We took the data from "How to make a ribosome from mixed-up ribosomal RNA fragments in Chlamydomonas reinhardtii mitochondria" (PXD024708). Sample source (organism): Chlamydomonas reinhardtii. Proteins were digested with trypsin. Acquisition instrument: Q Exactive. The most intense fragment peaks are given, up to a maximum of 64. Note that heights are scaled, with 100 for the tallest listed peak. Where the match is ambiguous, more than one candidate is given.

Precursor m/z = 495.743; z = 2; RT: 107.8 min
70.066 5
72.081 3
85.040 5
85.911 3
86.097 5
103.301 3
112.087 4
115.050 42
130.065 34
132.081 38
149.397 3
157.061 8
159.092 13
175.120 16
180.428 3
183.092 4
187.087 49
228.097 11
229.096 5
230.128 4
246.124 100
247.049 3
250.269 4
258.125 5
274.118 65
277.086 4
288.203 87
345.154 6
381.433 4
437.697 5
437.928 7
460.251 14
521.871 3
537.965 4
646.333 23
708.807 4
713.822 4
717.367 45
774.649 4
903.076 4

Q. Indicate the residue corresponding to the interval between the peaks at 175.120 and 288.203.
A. The gap amounts to 113.083; the matching residue is leucine or isoleucine (L/I) at residue mass 113.084.

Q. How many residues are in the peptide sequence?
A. Residues: 8.

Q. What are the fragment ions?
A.
- 175.120: y1 +R
- 288.203: y2 +L
- 460.251: y4 +GD
- 646.333: y5 +W
- 717.367: y6 +A
- 274.118: b2 +SW
- 345.154: b3 +A
- 246.124: a2
- 230.128: int(WA-CO)
- 258.125: int(WA)
- 86.097: Imm-L/I
- 112.087: Imm-R-NH3
- 159.092: Imm-W

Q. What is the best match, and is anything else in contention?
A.
* SWAWGDLR (0.98)

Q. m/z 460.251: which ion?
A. The peak at m/z 460.251 is the ion y4, which here means the last 4 residues (GDLR), charge 1+.

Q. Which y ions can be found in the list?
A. y1, y2, y4, y5 and y6.

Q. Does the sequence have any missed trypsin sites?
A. No missed cleavages.